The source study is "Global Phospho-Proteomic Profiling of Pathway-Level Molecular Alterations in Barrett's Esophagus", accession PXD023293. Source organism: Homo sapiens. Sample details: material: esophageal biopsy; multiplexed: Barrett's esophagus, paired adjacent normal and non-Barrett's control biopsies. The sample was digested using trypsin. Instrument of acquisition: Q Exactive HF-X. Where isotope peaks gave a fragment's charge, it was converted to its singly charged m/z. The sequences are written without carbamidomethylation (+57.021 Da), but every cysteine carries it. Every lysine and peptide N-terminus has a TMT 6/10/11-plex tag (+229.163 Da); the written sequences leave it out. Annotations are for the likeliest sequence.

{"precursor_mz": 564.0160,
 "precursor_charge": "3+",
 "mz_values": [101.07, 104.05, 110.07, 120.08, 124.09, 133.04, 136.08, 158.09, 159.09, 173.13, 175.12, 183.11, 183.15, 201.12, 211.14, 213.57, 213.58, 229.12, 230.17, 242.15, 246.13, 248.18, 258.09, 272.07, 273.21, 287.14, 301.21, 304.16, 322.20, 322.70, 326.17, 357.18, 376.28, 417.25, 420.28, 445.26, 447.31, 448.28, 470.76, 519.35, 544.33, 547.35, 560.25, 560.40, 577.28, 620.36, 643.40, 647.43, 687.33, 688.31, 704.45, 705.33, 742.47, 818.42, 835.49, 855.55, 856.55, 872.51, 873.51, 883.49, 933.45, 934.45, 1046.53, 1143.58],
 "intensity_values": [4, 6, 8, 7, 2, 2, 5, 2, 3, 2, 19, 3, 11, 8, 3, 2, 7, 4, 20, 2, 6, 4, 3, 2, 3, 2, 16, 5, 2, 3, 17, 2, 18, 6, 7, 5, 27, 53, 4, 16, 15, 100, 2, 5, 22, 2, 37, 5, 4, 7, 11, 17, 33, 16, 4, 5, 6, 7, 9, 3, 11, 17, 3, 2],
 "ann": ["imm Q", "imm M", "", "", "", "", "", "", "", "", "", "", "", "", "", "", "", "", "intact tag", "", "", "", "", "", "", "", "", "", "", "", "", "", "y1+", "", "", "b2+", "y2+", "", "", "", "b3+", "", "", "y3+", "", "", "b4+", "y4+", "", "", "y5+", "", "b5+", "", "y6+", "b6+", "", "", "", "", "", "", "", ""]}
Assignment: QSVVVLMGSLAK
ID confidence: 99%
Close rivals: none close
Mods: only the fixed ones; Formula: C70[13C]8H138N16[15N]2O20S; Monoisotopic mass: 1689.0265 Da; Error: -0.2 ppm; Intensity explained: 29%; Bonds covered: 10 of 11; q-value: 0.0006; Taxon: Homo sapiens; Order not shown by the fragments: Q1-S2